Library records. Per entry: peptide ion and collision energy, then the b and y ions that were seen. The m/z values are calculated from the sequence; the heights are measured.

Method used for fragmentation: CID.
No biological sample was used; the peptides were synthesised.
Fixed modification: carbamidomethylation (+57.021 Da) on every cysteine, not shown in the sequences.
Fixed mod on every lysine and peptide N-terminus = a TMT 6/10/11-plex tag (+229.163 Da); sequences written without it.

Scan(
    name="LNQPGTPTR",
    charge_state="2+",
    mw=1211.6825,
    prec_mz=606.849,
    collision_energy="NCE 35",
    mass=np.array([175.12, 314.67, 343.25, 373.22, 457.30, 474.27, 531.29, 585.36, 628.34, 739.43, 756.40, 840.48, 870.44, 1038.58]),
    abundance=np.array([3, 2, 12, 6, 13, 5, 2, 100, 26, 7, 7, 27, 22, 10]),
    ion=["y1", "y6++", "b1", "y3", "b2", "y4", "y5", "b3", "y6", "b5", "y7", "b6", "y8", "b8"]
)

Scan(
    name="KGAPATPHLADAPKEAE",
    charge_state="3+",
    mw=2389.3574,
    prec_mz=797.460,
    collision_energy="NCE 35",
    mass=np.array([322.73, 348.14, 358.25, 401.73, 406.77, 437.25, 442.29, 492.82, 541.34, 586.82, 587.43, 609.87, 644.45, 655.35, 666.41, 701.93, 703.88, 705.40, 715.49, 754.40, 759.45, 802.45, 812.54, 838.45, 843.49, 873.49, 883.58, 902.48, 984.62, 988.51, 1059.55, 1081.68, 1172.64, 1218.74, 1309.69, 1406.75]),
    abundance=np.array([1, 1, 3, 2, 2, 1, 6, 18, 2, 4, 13, 78, 5, 10, 33, 22, 27, 8, 18, 4, 100, 22, 1, 3, 1, 51, 8, 2, 40, 30, 46, 4, 21, 1, 5, 5]),
    ion=["b2++", "y3", "b3++", "y5++", "b4++", "y6++", "b5++", "b6++", "b7++", "y9++", "b1", "b8++", "b2", "y10++", "b9++", "b10++", "y11++", "y4", "b3", "y12++", "b11++", "y5", "b4", "y14++", "b13++", "y6", "b5", "y16++", "b6", "y7", "y8", "b7", "y9", "b8", "y10", "y11"]
)

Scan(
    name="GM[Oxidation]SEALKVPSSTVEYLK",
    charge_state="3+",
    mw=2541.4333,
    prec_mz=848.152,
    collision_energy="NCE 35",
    mass=np.array([376.28, 489.36, 596.34, 645.88, 652.42, 781.47, 881.49, 947.08, 1027.55, 1084.09, 1252.70]),
    abundance=np.array([29, 14, 43, 86, 29, 43, 14, 29, 14, 29, 100]),
    ion=["y1", "y2", "b7++", "b8++", "y3", "y4", "b13++", "y13++", "b15++", "b16++", "y9"]
)

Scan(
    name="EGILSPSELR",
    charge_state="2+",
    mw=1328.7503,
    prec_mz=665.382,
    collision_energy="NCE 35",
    mass=np.array([288.20, 359.21, 401.23, 416.23, 417.25, 504.28, 529.32, 601.33, 642.40, 688.36, 729.43, 801.45, 826.49, 913.52, 914.53, 971.55, 1042.56, 1155.65]),
    abundance=np.array([87, 24, 2, 29, 6, 2, 53, 26, 61, 29, 79, 47, 1, 13, 15, 53, 100, 19]),
    ion=["y2", "b1", "y7++", "b2", "y3", "y4", "b3", "y5", "b4", "y6", "b5", "y7", "b6", "b7", "y8", "y9", "b8", "b9"]
)

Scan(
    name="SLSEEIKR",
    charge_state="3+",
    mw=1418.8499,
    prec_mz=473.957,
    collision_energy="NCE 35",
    mass=np.array([175.12, 266.69, 317.20, 323.23, 387.76, 430.29, 452.28, 495.79, 517.32, 532.38, 552.33, 623.38, 645.46, 646.36, 774.50, 775.40, 888.49]),
    abundance=np.array([12, 2, 5, 55, 100, 9, 3, 6, 12, 1, 9, 60, 5, 46, 2, 31, 3]),
    ion=["y1", "y2++", "b1", "y3++", "y4++", "b2", "y5++", "y6++", "b3", "y2", "y7++", "b7++", "y3", "b4", "y4", "b5", "b6"]
)

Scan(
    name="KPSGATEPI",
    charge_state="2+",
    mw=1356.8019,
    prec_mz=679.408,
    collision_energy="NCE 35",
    mass=np.array([229.15, 414.77, 450.29, 500.81, 565.33, 587.30, 613.86, 771.39, 899.57, 1000.62, 1129.66]),
    abundance=np.array([7, 1, 4, 10, 100, 13, 16, 5, 3, 4, 21]),
    ion=["y2", "b4++", "b5++", "b6++", "b7++", "y6", "b8++", "y8", "b5", "b6", "b7"]
)